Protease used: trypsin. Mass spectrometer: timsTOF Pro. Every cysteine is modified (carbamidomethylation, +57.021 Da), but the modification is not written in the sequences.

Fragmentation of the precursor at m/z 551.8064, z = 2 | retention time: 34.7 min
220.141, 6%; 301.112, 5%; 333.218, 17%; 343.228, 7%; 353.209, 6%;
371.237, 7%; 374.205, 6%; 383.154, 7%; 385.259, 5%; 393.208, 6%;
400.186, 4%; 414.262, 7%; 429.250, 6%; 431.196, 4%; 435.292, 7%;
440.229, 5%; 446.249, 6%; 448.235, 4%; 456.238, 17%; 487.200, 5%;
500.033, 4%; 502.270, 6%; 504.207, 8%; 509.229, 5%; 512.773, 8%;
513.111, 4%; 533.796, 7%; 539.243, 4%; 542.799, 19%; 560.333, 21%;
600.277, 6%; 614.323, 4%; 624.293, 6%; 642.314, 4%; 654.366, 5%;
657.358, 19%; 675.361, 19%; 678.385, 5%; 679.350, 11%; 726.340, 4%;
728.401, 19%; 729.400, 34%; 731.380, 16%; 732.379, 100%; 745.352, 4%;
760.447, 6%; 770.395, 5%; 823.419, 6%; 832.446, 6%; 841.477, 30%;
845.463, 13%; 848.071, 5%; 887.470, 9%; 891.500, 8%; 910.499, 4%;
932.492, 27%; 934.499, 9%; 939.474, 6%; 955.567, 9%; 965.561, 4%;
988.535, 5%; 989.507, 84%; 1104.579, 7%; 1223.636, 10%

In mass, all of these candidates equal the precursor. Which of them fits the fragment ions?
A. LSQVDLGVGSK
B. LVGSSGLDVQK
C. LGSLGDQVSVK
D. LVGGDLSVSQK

(C)
The counts of b and y ions that match are 3 for A, 1 for B, 7 for C and 1 for D.

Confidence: very high, 99%
Fragment annotation:
560.33 y5
675.36 y6
732.38 y7
845.46 y8
932.49 y9
989.51 y10
770.40 b8
414.26 y4-H2O
939.47 b10-NH3
542.80 parent-H2O 2+
301.11 internal GDQ